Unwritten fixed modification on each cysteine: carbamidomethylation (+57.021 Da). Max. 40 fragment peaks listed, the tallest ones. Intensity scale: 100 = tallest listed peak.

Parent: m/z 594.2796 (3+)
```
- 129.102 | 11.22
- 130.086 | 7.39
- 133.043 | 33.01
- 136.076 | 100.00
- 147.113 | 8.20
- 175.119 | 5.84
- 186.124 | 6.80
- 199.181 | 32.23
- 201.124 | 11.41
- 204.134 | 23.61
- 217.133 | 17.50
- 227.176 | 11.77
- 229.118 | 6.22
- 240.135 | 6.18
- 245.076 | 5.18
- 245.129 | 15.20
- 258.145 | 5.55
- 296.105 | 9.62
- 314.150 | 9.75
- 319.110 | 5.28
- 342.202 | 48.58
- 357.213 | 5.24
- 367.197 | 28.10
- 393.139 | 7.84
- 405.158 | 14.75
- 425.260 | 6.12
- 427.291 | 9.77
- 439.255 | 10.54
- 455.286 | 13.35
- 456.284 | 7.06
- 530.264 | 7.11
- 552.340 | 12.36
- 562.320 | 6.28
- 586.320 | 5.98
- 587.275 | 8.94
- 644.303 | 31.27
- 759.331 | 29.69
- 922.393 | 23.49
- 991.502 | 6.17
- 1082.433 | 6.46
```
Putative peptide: IIDLPFCYDGGYYGK
How sure: confident
Calculated monoisotopic mass: 1779.8178 Da
Error: -0.5 ppm
Bond coverage: 12 of 14
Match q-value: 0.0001
Stretches of unproven order: none
Annotated peaks:
```
- 129.102 | 11.22 [y1-H2O]
- 130.086 | 7.39 [y1-NH3]
- 133.043 | 33.01 [immonium C(cam)]
- 136.076 | 100.00 [immonium Y]
- 147.113 | 8.20 [y1]
- 175.119 | 5.84 [?]
- 186.124 | 6.80 [y2-H2O]
- 199.181 | 32.23 [a2]
- 201.124 | 11.41 [ID-CO internal]
- 204.134 | 23.61 [y2]
- 217.133 | 17.50 [PF-CO internal]
- 227.176 | 11.77 [b2]
- 229.118 | 6.22 [ID internal]
- 240.135 | 6.18 [?]
- 245.076 | 5.18 [?]
- 245.129 | 15.20 [PF internal]
- 258.145 | 5.55 [?]
- 296.105 | 9.62 [?]
- 314.150 | 9.75 [?]
- 319.110 | 5.28 [?]
- 342.202 | 48.58 [b3]
- 357.213 | 5.24 [?]
- 367.197 | 28.10 [y3]
- 393.139 | 7.84 [YDGG internal]
- 405.158 | 14.75 [PFC internal]
- 425.260 | 6.12 [?]
- 427.291 | 9.77 [a4]
- 439.255 | 10.54 [IDLP internal]
- 455.286 | 13.35 [b4]
- 456.284 | 7.06 [?]
- 530.264 | 7.11 [y4]
- 552.340 | 12.36 [b5]
- 562.320 | 6.28 [?]
- 586.320 | 5.98 [?]
- 587.275 | 8.94 [?]
- 644.303 | 31.27 [y6]
- 759.331 | 29.69 [y7]
- 922.393 | 23.49 [y8]
- 991.502 | 6.17 [?]
- 1082.433 | 6.46 [y9]
```

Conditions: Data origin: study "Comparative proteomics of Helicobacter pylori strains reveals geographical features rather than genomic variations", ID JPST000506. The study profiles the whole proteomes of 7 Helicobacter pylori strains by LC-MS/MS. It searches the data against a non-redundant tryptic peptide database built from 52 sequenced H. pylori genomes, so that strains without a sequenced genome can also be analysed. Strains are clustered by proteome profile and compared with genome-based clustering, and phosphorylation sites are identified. Recorded for this sample: organism: Helicobacter pylori. Proteolysis was carried out with trypsin.